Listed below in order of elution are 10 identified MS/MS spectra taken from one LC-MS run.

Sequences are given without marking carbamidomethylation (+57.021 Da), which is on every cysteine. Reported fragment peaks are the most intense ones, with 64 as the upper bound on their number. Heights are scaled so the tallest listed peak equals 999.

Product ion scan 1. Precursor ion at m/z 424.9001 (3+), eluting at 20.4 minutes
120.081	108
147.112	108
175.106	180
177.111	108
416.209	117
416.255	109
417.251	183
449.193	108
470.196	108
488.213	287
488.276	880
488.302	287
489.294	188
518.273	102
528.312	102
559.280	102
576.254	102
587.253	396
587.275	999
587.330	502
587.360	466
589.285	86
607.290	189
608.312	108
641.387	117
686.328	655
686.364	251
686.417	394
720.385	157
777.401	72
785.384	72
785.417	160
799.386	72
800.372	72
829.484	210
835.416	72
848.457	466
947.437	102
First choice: REDSVVVAELR, probability 0.99
Formula: C53H93N17O19
Theoretical neutral mass: 1271.6834 Da
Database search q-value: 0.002
Residues the ladder does not order: R1-S4, E9-R11
Peak annotations: 417.25 is y3, 470.20 is b4-H2O, 488.21 is b4, 488.28 is y4, 587.28 is b5, 587.36 is y5, 686.42 is y6, 785.42 is b7

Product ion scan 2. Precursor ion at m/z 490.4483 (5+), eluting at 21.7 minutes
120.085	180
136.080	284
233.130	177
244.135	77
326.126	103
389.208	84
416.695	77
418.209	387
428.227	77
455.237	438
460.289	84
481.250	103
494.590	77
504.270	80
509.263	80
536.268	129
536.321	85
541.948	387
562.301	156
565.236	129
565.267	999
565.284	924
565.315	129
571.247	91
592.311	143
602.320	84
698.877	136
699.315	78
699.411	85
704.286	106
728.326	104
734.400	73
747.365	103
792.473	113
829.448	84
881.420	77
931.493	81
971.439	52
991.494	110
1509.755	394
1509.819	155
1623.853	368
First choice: MGHYNTKPKPELINPYFNER, probability 0.90
Formula: C111H166N30O31S
Theoretical neutral mass: 2447.2056 Da
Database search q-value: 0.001
Residues the ladder does not order: M1-H3, Y4-T6, P8-N14, N18-R20
Peak annotations: 326.13 is b3, 416.70 is b7++, 418.21 is y3, 541.95 is b14+++, 565.27 is y4, 704.29 is b6, 728.33 is y5, 1623.85 is b14

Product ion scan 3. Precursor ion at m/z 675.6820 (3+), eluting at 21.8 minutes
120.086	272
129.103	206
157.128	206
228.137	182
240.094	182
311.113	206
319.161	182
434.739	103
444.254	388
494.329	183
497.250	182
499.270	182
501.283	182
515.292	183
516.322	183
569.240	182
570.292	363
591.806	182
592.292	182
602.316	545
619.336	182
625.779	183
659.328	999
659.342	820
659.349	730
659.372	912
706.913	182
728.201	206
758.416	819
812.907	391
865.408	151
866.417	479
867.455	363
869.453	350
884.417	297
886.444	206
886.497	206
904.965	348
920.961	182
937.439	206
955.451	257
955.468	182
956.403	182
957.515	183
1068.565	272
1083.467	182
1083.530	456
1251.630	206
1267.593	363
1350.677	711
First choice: ALPNSSSNPSLAQVGSAARPT, probability 0.99
Formula: C84H141N27O31
Theoretical neutral mass: 2024.0287 Da
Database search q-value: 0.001
Residues the ladder does not order: A1-L2, P3-S6, S7-S10, A12-Q13, A18-R19, P20-T21
Peak annotations: 434.74 is y9-H2O++, 444.25 is y4, 515.29 is y5, 570.29 is b6, 602.32 is y6, 619.34 is y13-NH3++, 659.35 is y7, 758.42 is y8, 869.45 is y9-NH3, 904.97 is b19++, 920.96 is y19++, 937.44 is b10-H2O, 955.45 is b10, 957.52 is y10

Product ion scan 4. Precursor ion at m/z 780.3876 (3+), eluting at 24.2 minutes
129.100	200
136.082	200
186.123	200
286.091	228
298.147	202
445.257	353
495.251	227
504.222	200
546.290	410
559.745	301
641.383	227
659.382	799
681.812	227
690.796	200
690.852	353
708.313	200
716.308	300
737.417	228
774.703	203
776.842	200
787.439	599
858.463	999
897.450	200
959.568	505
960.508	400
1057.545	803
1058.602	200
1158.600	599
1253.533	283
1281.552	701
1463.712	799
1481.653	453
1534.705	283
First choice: (+42.01)-THQSGIHADEYVTAQLTAAQR, probability 0.90
Formula: C99H155N31O35
Theoretical neutral mass: 2338.1302 Da
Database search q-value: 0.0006
Residues the ladder does not order: T1-E10, V12-T13, A18-R21
Peak annotations: 445.26 is y4, 546.29 is y5, 559.75 is b10++, 641.38 is y6-H2O, 659.38 is y6, 681.81 is b12-H2O++, 774.70 is precursor-NH3+++, 776.84 is b14++, 787.44 is y7, 858.46 is y8, 1058.60 is y10, 1281.55 is b11, 1481.65 is b13, 1534.71 is b14-H2O

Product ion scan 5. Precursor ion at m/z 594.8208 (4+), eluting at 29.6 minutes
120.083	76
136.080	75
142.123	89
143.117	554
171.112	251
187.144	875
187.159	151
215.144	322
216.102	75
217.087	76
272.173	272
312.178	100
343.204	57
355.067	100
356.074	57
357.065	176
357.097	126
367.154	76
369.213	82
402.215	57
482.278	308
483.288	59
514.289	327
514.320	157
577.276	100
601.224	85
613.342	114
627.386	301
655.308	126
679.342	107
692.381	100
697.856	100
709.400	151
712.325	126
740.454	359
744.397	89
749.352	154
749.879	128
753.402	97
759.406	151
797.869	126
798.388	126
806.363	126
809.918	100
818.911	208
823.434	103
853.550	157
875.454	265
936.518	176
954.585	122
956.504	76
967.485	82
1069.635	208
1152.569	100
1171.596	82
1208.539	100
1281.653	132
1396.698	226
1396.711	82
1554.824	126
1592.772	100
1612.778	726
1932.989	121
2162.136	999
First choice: TLSAAHQIANYHDTLLLLEPR, probability 0.99
Formula: C106H170N30O32
Theoretical neutral mass: 2375.2597 Da
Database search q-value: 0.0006
Residues the ladder does not order: T1-L2, A4-I8, A9-H12, L18-E19, P20-R21
Peak annotations: 187.14 is a2, 272.17 is y2, 514.29 is y4, 577.28 is b11-NH3++, 627.39 is y5, 692.38 is y18+++, 740.45 is y6, 809.92 is b15-H2O++, 818.91 is b15++, 853.55 is y7, 875.45 is b16++, 954.59 is y8, 1069.64 is y9, 1152.57 is b11-H2O, 1554.82 is y13, 2162.14 is y19

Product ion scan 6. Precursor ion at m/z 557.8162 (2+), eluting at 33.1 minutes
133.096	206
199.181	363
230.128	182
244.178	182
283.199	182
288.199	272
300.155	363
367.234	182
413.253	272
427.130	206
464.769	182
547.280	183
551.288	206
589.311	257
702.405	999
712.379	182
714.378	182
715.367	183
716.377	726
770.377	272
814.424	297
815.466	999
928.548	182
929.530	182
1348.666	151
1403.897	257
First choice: GEIIIWDLR, probability 0.99
Formula: C52H83N13O14
Theoretical neutral mass: 1113.6182 Da
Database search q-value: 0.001
Residues the ladder does not order: G1-E2, W6-D7, L8-R9
Peak annotations: 288.20 is y2, 300.16 is b3, 413.25 is int. IIW, 589.31 is y4, 702.41 is y5, 815.47 is y6, 928.55 is y7

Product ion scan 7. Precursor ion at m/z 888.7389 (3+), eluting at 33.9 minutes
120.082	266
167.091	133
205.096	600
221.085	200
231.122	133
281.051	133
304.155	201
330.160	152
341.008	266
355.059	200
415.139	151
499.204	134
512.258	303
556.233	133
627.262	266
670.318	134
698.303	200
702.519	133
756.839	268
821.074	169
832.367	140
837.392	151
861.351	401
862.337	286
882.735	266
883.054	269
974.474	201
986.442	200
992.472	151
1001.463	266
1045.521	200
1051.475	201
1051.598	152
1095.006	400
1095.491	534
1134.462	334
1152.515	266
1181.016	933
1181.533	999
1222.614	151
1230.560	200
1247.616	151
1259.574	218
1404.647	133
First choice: FGVGDSTQNFVGHALCLYADDSYK, probability 0.90
Formula: C118H170N30O39S
Theoretical neutral mass: 2663.1962 Da
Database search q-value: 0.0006
Residues the ladder does not order: F1-G2, G4-D5, T7-V11, G12-L15, C16-L17, D20-Y23
Peak annotations: 120.08 is imm(F), 205.10 is b2, 627.26 is y5, 698.30 is y6, 756.84 is y13++, 861.35 is y7, 882.74 is precursor-H2O+++, 883.05 is precursor-NH3+++, 1051.48 is y18++, 1095.01 is y19++, 1134.46 is y9, 1152.52 is b11, 1181.02 is y21++, 1230.56 is y22++, 1259.57 is b23++

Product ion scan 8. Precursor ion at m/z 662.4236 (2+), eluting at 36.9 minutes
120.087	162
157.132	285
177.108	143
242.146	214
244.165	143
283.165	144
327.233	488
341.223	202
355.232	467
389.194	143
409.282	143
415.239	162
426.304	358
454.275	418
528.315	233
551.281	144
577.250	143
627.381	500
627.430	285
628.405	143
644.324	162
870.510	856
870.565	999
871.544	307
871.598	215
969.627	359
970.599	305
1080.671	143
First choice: LAGLVPGFILVPK, probability 0.90
Formula: C66H110N14O14
Theoretical neutral mass: 1322.8326 Da
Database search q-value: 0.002
Residues the ladder does not order: L1-G3, V5-V11, P12-K13
Peak annotations: 157.13 is a2, 242.15 is b3, 244.17 is y2, 355.23 is b4, 1080.67 is b11

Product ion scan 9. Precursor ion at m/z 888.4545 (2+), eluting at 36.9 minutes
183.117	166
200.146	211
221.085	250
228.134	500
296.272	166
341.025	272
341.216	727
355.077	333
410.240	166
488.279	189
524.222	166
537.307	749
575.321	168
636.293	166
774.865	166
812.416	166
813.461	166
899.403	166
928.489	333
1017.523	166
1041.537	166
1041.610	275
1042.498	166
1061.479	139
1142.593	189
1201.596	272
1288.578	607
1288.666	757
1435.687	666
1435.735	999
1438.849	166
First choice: NLLFSCIDYIYQVK, probability 0.99
Formula: C83H126N18O23S
Theoretical neutral mass: 1774.8964 Da
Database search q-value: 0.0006
Residues the ladder does not order: N1-L2, C6-I7, Y9-I10, Y11-K14
Peak annotations: 228.13 is b2, 341.22 is b3, 488.28 is b4, 537.31 is y4, 575.32 is b5, 636.29 is y10-NH3++, 813.46 is y6, 928.49 is y7, 1201.60 is y9, 1435.69 is y11

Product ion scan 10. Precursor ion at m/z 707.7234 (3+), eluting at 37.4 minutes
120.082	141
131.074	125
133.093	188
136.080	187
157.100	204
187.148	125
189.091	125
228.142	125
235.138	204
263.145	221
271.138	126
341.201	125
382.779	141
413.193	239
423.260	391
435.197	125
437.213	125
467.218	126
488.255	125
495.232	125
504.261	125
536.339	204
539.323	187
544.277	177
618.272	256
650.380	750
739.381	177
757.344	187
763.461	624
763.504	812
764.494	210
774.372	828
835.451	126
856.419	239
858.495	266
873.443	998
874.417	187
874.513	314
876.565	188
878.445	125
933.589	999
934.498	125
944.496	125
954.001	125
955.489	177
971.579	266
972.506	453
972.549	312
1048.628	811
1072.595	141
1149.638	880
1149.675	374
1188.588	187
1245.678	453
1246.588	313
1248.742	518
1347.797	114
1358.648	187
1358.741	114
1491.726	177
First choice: YVGNPSGVVVTDGILNLYLK, probability 0.90
Formula: C98H157N23O29
Theoretical neutral mass: 2120.1518 Da
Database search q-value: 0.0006
Residues the ladder does not order: Y1-V8, T11-D12, Y18-K20
Peak annotations: 271.14 is int. VGN, 423.26 is y3, 536.34 is y4, 650.38 is y5, 757.34 is b8-NH3, 763.46 is y6, 774.37 is b8, 856.42 is b9-NH3, 873.44 is b9, 876.57 is y7, 933.59 is y8, 955.49 is b10-NH3, 972.51 is b10, 1149.64 is y10, 1188.59 is b12, 1248.74 is y11, 1347.80 is y12

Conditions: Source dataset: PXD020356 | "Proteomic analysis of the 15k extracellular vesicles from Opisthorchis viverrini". Species sampled: Opisthorchis viverrini. Conditions of this sample: material: extracellular vesicles pelleting at 15,000 g (microvesicles); extract: EV cargo (luminal) proteins. Digestion enzyme: trypsin. Instrument | TripleTOF 6600.